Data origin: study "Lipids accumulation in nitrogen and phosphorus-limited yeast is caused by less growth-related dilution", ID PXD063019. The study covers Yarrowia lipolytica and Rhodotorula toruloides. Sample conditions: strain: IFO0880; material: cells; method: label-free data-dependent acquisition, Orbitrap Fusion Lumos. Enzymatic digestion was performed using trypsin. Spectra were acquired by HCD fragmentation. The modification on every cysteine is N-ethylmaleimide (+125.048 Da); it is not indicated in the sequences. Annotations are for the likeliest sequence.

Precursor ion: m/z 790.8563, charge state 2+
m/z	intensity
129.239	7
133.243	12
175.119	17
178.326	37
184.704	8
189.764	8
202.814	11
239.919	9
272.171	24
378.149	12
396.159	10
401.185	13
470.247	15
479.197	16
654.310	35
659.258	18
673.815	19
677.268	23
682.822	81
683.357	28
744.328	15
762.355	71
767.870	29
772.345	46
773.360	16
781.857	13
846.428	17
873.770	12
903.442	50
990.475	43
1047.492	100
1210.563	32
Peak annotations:
y1 175.119
y4 470.247
y7 683.357
y8 846.428
y9 903.442
y10 990.475
y11 1047.492
y12 1210.563
y13^2 654.310
y14^2 682.822
y14-18^2 673.815
parent-18^2 781.857
Interpretation: SEGPYGSGYGGVHASR 99%
Theoretical neutral mass: 1579.7015 Da
Matched intensity: 53%
Bonds covered: 10 of 15
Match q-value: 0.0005
Stretches of unproven order: S1-E2, G10-V12, H13-S15